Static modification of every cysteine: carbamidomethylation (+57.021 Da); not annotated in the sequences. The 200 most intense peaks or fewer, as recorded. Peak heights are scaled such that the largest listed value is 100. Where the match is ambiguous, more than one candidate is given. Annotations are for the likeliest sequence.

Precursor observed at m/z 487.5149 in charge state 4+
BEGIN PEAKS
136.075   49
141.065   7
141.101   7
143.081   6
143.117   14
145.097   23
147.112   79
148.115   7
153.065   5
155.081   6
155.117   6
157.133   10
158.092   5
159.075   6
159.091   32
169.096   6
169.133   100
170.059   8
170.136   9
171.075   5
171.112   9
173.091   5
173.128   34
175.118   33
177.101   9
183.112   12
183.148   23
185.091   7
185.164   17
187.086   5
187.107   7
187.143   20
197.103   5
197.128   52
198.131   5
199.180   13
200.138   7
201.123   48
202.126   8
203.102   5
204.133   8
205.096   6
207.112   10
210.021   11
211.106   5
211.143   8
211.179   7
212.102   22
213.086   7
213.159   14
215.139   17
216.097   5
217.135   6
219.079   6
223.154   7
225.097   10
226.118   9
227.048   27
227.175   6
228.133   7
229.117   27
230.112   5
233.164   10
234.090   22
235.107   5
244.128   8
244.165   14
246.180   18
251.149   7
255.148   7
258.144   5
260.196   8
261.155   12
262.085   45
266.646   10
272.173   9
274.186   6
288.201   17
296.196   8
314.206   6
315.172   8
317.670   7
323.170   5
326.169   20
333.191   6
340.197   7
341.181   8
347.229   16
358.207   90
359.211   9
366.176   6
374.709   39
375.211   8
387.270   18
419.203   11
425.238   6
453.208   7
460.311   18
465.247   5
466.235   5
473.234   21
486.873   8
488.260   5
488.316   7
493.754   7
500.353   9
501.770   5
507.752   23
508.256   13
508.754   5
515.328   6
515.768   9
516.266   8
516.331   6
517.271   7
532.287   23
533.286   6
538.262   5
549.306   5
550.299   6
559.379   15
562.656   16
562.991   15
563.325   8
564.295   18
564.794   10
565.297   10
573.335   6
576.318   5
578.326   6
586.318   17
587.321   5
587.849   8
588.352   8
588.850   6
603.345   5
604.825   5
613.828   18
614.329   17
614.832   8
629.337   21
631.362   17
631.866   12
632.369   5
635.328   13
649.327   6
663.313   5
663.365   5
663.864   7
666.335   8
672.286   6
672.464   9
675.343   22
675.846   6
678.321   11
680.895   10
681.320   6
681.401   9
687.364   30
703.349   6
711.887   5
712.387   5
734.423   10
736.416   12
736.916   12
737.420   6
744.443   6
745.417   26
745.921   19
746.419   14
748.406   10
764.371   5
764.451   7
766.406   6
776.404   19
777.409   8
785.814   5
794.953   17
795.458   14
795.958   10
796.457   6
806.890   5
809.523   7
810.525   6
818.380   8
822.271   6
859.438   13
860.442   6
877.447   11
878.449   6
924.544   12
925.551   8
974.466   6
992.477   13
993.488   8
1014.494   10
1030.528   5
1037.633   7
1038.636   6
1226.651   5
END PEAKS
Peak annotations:
mz,ion
147.112,y1 +K
246.180,y2 +V
347.229,y3 +T
460.311,y4 +L
559.379,y5 +V
672.464,y6 +L
809.523,y7 +H
924.544,y8 +D
1037.633,y9 +L
587.849,y10 2+ +H
631.362,y11 2+ +S
680.895,y12 2+ +V
745.417,y13 2+ +E
794.953,y14 2+ +V
562.656,y15 3+ +P
262.085,b2 +TC
736.416,y13-H2O 2+
234.090,a2
296.196,internal VLT-H2O
314.206,internal VLT
326.169,internal PVE
366.176,internal HLD
425.238,internal PVEV
453.208,internal EVSH
465.247,internal DHLV
649.327,internal PVEVSH
148.115,y1 isotope
562.991,y15 3+ isotope
563.325,y15 3+ 2nd isotope
588.352,y10 2+ isotope
588.850,y10 2+ 2nd isotope
631.866,y11 2+ isotope
632.369,y11 2+ 2nd isotope
681.401,y12 2+ isotope
736.916,y13-H2O 2+ isotope
737.420,y13-H2O 2+ 2nd isotope
745.921,y13 2+ isotope
746.419,y13 2+ 2nd isotope
795.458,y14 2+ isotope
795.958,y14 2+ 2nd isotope
796.457,y14 2+ 3rd isotope
810.525,y7 isotope
925.551,y8 isotope
1038.636,y9 isotope
Leading candidate: TCPVEVSHLDHLVLTVK
Match confidence: 99%
Next best: nothing close
Modified residues: only the fixed ones | Elemental formula: C86H143N23O26S | Bonds covered: 15 of 16

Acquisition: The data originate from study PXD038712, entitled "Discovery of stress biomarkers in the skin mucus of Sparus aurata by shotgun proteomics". The analysed material came from Sparus aurata. Recorded for this sample: material: skin mucus; treatment: hypoxia. Peptides were produced with trypsin as the protease. The data come from Q Exactive.